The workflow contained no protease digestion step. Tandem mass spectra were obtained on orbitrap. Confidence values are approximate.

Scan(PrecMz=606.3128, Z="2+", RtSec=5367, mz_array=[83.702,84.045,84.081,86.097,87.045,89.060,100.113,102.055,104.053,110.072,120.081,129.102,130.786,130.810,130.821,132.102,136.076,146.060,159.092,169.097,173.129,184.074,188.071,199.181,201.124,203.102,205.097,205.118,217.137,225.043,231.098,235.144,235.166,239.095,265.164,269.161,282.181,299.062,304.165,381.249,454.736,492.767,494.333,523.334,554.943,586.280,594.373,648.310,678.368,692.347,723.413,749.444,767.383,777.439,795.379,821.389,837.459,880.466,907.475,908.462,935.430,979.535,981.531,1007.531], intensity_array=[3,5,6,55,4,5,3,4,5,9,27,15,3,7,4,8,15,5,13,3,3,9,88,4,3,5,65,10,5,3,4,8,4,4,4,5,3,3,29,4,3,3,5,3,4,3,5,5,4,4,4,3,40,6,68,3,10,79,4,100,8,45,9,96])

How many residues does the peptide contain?
Residues: 9.

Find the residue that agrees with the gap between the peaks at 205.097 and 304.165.
gap=99.068; residue=valine (V); residue mass=99.068

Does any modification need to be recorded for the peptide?
The answer is no.

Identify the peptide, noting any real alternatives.
TEFRNFIVW
Conf.: 99%
Competing matches: none

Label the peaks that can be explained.
84.045 -> Imm-E-H2O, 86.097 -> Imm-L/I, 102.055 -> Imm-E, 120.081 -> Imm-F, 159.092 -> Imm-W, 203.102 -> a2, 205.097 -> y1, 231.098 -> b2, 304.165 -> y2, 454.736 -> b7++, 648.310 -> b5, 678.368 -> y5, 767.383 -> a6, 795.379 -> b6, 880.466 -> a7, 908.462 -> b7, 979.535 -> a8, 981.531 -> y7, 1007.531 -> b8